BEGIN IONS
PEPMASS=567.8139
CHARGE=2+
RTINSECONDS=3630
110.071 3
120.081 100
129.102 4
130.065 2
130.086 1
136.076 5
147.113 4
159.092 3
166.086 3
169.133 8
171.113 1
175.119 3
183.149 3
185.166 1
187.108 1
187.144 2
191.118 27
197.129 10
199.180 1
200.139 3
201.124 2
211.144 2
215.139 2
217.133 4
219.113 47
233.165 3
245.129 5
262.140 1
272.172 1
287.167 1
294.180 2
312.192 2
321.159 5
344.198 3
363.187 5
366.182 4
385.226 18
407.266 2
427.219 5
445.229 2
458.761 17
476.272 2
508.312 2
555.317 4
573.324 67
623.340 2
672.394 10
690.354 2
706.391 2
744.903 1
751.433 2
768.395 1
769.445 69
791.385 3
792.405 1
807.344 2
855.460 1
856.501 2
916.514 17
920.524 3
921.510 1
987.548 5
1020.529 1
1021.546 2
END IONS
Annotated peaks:
120.081,immonium F
769.445,y7
573.324,y5
219.113,b2
191.118,a2
385.226,y7^2+
916.514,y8
458.761,y8^2+
672.394,y6
197.129,int PV
169.133,int PV-28
427.219,int PLTD
245.129,int FP
987.548,y9
363.187,y3
366.182,b3
555.317,y5-18
147.113,y1
129.102,y1-18
217.133,int FP-28
344.198,int FPV
183.149,int PL-28
187.144,int LT-28
312.192,int PLT
215.139,int LT
294.180,int PVP
211.144,int PL
751.433,y7-18
407.266,int PVPL
623.340,int PVPLTD
508.312,int PVPLT
476.272,y4
130.086,y1-17
262.140,y2
287.167,y5^2+
Interpretation: FAFPVPLTDK (very strong)
Modifications: none; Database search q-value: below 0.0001; Measured neutral mass: 1133.613 Da

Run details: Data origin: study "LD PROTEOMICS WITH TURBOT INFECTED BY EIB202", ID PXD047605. Organism: Scophthalmus maximus. Digestion of the proteins employed trypsin. Spectra were acquired by HCD fragmentation; the instrument was Q Exactive HF.